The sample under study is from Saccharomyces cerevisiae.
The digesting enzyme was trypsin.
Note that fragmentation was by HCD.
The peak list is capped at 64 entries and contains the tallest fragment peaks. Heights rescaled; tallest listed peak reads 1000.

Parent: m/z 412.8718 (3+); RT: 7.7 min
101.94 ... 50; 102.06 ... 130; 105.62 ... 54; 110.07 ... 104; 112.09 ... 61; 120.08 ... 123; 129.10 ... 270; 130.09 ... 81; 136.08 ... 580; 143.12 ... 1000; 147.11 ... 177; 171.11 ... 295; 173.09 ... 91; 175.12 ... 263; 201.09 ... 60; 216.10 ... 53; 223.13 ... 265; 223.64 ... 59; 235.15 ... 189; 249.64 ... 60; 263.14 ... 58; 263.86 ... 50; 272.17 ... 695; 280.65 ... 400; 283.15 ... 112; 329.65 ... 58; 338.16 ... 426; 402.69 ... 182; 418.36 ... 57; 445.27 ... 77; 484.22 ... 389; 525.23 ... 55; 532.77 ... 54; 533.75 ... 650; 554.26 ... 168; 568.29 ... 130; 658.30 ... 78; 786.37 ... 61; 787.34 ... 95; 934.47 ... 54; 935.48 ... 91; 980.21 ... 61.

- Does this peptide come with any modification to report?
  Yes, specifically deamidation on N6.

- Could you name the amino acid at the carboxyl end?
  R, that is, arginine.

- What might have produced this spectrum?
  #1 AVVYEN(+0.98)DNRR | near certain

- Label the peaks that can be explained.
  y1 175.12
y3 445.27
y3 2+ 223.13
y4 2+ 280.65
y5 2+ 338.16
y6 2+ 402.69
y7 2+ 484.22
y8 2+ 533.75
b2 171.11
y5-NH3 2+ 329.65
y6-NH3 787.34
y8-NH3 2+ 525.23
a2 143.12
internal VY-CO 235.15
internal VY 263.14
imm. E 102.06
imm. R-NH3 112.09
imm. Y 136.08